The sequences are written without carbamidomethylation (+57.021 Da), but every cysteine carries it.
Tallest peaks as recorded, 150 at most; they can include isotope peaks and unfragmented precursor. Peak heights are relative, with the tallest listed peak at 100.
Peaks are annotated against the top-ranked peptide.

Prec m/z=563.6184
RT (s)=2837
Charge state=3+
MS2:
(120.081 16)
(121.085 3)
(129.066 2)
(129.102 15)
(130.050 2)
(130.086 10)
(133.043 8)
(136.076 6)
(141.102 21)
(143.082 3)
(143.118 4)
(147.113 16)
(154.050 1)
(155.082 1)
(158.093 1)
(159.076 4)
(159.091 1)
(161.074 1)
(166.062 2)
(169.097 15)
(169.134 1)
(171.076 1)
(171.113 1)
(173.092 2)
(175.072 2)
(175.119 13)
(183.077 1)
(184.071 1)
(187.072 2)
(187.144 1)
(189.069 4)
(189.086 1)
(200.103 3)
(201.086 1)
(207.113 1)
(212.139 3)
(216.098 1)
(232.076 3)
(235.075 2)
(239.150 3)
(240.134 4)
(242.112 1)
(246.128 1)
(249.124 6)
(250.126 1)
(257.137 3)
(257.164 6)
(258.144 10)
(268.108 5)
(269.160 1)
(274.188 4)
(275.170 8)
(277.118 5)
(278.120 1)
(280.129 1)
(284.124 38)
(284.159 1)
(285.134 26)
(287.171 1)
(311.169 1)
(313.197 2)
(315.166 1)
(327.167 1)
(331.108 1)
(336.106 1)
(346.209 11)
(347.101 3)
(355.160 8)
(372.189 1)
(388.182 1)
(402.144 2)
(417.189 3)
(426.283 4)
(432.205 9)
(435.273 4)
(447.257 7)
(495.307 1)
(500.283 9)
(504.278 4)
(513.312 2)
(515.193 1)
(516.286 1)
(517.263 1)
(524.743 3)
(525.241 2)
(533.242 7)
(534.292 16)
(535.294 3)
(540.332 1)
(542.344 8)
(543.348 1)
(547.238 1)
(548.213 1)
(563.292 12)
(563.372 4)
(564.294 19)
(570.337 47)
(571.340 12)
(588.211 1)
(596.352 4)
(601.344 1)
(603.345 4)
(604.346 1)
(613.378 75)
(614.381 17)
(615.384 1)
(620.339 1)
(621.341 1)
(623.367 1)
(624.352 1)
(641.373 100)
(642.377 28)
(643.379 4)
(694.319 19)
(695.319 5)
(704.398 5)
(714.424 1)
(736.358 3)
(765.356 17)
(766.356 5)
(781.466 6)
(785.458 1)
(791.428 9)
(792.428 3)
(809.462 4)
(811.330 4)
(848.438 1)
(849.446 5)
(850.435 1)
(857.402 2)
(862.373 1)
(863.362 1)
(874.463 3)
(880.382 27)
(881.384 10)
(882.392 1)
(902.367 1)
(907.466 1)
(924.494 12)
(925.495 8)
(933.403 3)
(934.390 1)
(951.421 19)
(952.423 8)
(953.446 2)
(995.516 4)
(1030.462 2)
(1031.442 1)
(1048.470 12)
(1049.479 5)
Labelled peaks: b2-NH3++ at 120.081, GA internal at 129.066, y1-H2O+ at 129.102, y1-NH3+ at 130.086, C(cam) immonium at 133.043, AP-CO internal at 141.102, GL-CO internal at 143.118, y1+ at 147.113, TA-H2O internal at 155.082, AD-CO internal at 159.076, AP internal at 169.097, ST-H2O internal at 171.076, GL internal at 171.113, TA internal at 173.092, AD internal at 187.072, ST internal at 189.086, AQ internal at 200.103, SGA internal at 216.098, AC internal at 232.076, b2-NH3+ at 239.150, APA internal at 240.134, b5++ at 257.164, y2-NH3+ at 258.144, y2+ at 275.170, PAD internal at 284.124, b3+ at 313.197, GLSG internal at 315.166, y3+ at 346.209, DAC internal at 347.101, APAD internal at 355.160, STAQ internal at 388.182, b4+ at 426.283, y4+ at 447.257, b5-H2O+ at 495.307, b5+ at 513.312, PADAC internal at 515.193, y5-NH3+ at 517.263, y10++ at 524.743, y10++ 13C at 525.241, y5+ at 534.292, y5+ 13C at 535.294, a6+ at 542.344, a6+ 13C at 543.348, b6+ at 570.337, b6+ 13C at 571.340, a7+ at 613.378, a7+ 13C at 614.381, a7+ 13C2 at 615.384, b7-H2O+ at 623.367, b7-NH3+ at 624.352, b7+ at 641.373, b7+ 13C at 642.377, b7+ 13C2 at 643.379, y6+ at 694.319, y6+ 13C at 695.319, y7+ at 765.356, y7+ 13C at 766.356, a9+ at 781.466, b9+ at 809.462, y8-H2O+ at 862.373, y8-NH3+ at 863.362, y8+ at 880.382, y8+ 13C at 881.384, y8+ 13C2 at 882.392, b10-NH3+ at 907.466, b10+ at 924.494, b10+ 13C at 925.495, y9-H2O+ at 933.403, y9-NH3+ at 934.390, y9+ at 951.421, y9+ 13C at 952.423, b11+ at 995.516, y10-H2O+ at 1030.462, y10-NH3+ at 1031.442, y10+ at 1048.470, y10+ 13C at 1049.479
Ranked matches:
1) RVGLSGAPADACSTAQK 99%
Monoisotopic mass: 1687.8312 Da
Precursor error: +1.3 ppm
Cleavages seen: 14 of 16
Organism: Homo sapiens
Residues the ladder does not order: R1-G3

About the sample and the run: Taxonomy: Homo sapiens. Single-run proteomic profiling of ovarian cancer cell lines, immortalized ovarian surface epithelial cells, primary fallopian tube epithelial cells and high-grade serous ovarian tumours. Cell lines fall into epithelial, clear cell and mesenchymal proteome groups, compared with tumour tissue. Experimental condition: material: cell line; strain: HEYA8. The digestion used trypsin. The fragments were produced by HCD.